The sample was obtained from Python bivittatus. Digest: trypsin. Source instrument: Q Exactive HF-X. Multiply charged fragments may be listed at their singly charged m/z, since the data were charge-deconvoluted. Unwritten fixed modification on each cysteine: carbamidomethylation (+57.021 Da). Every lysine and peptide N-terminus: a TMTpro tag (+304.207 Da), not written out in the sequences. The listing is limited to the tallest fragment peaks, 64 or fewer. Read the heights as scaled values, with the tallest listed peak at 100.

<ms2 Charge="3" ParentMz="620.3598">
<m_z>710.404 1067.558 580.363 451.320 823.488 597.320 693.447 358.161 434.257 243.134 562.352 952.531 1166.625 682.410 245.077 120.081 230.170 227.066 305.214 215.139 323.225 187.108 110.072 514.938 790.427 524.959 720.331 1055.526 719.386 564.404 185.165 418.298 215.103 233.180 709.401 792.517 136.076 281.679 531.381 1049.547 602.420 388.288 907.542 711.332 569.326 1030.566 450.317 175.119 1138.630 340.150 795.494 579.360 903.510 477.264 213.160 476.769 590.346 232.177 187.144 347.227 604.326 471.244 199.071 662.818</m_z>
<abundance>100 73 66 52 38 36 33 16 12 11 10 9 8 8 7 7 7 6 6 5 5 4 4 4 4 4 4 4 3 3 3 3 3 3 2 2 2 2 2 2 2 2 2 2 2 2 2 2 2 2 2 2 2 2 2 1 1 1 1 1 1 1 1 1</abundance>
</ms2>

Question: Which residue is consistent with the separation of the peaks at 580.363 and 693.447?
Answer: The separation is 113.084, consistent with leucine or isoleucine (L/I) at residue mass 113.084.

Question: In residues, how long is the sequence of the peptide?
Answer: Number of residues: 10.

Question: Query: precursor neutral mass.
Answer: The calculation (m/z − 1.00728) × 3 returns 1858.058 Da.

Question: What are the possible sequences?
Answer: EYLLEDVIEK
Conf.: 0.99

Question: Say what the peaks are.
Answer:
b3: 710.404
b6: 1067.558
y2: 580.363
y1: 451.320
b4: 823.488
b2: 597.320
y3: 693.447
internal-LED: 358.161
b1: 434.257
internal-LE: 243.134
y2-H2O: 562.352
b5: 952.531
b7: 1166.625
a3: 682.410
internal-ED: 245.077
internal-ED-H2O: 227.066
cleaved tag: 305.214
internal-LE-CO: 215.139
internal-DV-CO: 187.108
internal-VI-CO: 185.165
internal-DV: 215.103
y4: 792.517
Y immonium: 136.076
y2-H2O 2+: 281.679
b6-H2O: 1049.547
y5: 907.542
a2: 569.326
a7: 1138.630
internal-LED-H2O: 340.150
a4: 795.494
internal-VI: 213.160
y3 2+: 347.227
internal-LLED: 471.244